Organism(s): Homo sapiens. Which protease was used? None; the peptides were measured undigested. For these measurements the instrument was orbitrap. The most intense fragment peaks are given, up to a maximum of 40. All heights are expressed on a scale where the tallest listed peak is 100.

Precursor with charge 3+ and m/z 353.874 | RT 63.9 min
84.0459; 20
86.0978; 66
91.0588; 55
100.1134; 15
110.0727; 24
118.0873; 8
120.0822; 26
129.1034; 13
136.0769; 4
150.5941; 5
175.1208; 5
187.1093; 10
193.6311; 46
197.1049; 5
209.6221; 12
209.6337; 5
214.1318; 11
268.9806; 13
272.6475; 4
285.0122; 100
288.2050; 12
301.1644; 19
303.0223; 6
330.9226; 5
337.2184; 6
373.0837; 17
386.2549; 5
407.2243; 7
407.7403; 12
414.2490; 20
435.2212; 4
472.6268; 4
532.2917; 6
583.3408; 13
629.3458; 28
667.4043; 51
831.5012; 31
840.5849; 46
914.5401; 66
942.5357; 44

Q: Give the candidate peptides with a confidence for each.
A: GRSLPRFQV
Confidence: confident

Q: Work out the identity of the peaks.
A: 84.0459 immonium Q-17 | 86.0978 immonium L/I | 118.0873 y1 | 120.0822 immonium F | 197.1049 b2-17 | 214.1318 b2 | 301.1644 b3 | 386.2549 a4 | 407.7403 b7^2 | 414.2490 b4 | 532.2917 y4-17 | 629.3458 y5-17 | 667.4043 b6 | 914.5401 a8 | 942.5357 b8

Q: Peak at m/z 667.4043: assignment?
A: The m/z 667.4043 peak is b6, meaning the first 6 residues (GRSLPR), charge 1+.

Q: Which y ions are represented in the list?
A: y1.

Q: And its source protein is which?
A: Interferon regulatory factor 4 (IRF4, Q15306), residues 375 to 383.

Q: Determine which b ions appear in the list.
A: b2, b3, b4, b6, b7 and b8.